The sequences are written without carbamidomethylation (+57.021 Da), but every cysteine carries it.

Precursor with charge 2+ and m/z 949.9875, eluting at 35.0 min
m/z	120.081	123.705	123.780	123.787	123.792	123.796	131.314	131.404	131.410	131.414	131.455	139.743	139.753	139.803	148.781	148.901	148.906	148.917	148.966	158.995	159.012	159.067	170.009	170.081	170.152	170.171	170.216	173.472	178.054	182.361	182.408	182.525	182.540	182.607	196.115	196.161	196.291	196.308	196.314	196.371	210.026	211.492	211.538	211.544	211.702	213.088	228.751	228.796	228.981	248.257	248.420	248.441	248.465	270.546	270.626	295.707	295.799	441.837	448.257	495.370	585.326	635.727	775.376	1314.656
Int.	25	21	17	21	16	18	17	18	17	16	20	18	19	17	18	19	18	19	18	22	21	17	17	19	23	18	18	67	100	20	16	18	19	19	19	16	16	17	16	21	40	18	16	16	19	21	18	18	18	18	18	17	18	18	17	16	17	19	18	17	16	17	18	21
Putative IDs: {"TGFGLFEPIHGSAPDIAGL": "50%"}
Measured neutral mass: 1897.960 Da
Explained peaks: 120.081 -> immonium F, 1314.656 -> b13, 585.326 -> y6

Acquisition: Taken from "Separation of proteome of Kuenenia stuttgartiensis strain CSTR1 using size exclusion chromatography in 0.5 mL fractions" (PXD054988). Sample source (organism): Candidatus Kuenenia stuttgartensis. Sample details: run type: fraction series; strain: CSTR1; material: cell extract; extract: size exclusion fraction F17 (0.5 mL); fraction: F17. Cleaved with trypsin. MS/MS on Orbitrap Fusion, fragmentation by HCD.